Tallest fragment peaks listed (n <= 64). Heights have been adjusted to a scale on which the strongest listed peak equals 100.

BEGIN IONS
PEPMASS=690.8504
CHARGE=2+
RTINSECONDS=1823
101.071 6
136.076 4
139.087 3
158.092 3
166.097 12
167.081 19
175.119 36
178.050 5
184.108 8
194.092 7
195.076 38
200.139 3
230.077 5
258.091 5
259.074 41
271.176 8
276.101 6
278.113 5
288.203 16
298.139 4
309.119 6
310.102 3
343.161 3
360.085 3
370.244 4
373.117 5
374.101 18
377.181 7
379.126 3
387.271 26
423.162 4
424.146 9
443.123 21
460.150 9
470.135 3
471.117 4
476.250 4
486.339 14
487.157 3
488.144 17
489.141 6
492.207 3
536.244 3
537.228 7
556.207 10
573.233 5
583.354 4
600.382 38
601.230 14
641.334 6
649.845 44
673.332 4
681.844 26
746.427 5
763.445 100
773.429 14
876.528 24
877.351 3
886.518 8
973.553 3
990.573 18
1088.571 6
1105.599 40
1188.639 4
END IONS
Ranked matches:
1) QM[Oxidation]DNIYNVVIR [99%]
Elemental formula: C59H97N17O19S | Mass error: -0.4 ppm | Explained intensity: 65% | Bonds covered: 9 of 10 | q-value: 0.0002 | Protein match: Larval serum protein 2 (Lsp2, Q24388) | Protein positions: 192-202 | Species: Drosophila melanogaster | Precursor neutral mass: 1379.686 Da | Order taken from the database: Q1-M2
Peaks accounted for: {"y1 +R": 175.119, "y2 +I": 288.203, "y3 +V": 387.271, "y4 +V": 486.339, "y5 +N": 600.382, "y6 +Y": 763.445, "y7 +I": 876.528, "y8 +N": 990.573, "y9 +D": 1105.599, "b2 +QM[Oxidation]": 276.101, "y1-NH3": 158.092, "y2-NH3": 271.176, "y3-NH3": 370.244, "y5-NH3": 583.354, "y8-NH3": 973.553, "y9-NH3": 1088.571, "y10-CH4SO": 1188.639, "b2-H2O": 258.091, "b2-NH3": 259.074, "b3-H2O": 373.117, "b3-NH3": 374.101, "b4-H2O": 487.157, "b4-NH3": 488.144, "b5-NH3": 601.230, "b7-H2O": 877.351, "a1": 101.071, "precursor-H2O(2+)": 681.844, "int(DN)": 230.077, "int(YN)": 278.113, "int(DNI)": 343.161, "int(YNV)": 377.181, "int(YNVV)": 476.250, "immonium Y": 136.076}

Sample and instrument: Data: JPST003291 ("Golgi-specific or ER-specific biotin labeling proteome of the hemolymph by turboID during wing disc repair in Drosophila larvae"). The biological source of the sample is Drosophila melanogaster. Experimental condition: material: larval hemolymph; genotype: fat body Mgat2-V5-TurboID (Golgi-targeted); treatment: wing disc ablation. Protein cleavage by trypsin. These are HCD spectra acquired on Q Exactive.